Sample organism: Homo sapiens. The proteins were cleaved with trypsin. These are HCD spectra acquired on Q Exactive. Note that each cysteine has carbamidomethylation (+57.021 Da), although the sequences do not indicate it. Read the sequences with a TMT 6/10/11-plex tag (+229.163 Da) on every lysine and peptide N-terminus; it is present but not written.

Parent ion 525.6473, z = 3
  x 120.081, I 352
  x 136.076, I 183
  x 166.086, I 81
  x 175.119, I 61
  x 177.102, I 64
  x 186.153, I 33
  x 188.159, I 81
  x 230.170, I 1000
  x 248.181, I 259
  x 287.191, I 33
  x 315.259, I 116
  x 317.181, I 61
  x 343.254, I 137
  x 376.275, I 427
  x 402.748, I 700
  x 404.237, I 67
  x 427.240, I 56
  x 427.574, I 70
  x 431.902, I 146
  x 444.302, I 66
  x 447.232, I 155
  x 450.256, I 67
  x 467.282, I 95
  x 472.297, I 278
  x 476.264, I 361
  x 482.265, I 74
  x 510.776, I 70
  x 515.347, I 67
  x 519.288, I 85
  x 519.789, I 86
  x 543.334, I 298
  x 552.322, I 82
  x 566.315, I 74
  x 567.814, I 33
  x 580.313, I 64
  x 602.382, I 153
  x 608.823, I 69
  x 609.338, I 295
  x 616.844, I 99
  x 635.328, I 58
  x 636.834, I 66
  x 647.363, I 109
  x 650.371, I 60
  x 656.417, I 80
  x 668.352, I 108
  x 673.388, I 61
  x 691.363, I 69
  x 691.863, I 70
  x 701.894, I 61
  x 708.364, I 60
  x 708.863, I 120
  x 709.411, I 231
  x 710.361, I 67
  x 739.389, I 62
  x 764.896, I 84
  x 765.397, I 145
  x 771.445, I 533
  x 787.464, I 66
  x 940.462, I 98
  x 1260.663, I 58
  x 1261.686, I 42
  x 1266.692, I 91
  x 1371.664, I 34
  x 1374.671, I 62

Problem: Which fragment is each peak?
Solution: 376.275 y1, 402.748 y5++, 552.322 y8++, 616.844 y9++, 343.254 b1, 472.297 b2, 543.334 b3, 656.417 b4, 771.445 b5, 602.382 y3-NH3, 787.464 y5-NH3, 315.259 a1, 444.302 a2, 230.170 whole tag

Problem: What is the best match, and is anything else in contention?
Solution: LEALDANSRK
Conf.: 99%

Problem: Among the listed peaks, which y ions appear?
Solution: y1, y5, y8 and y9.

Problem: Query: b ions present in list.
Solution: b1, b2, b3, b4 and b5.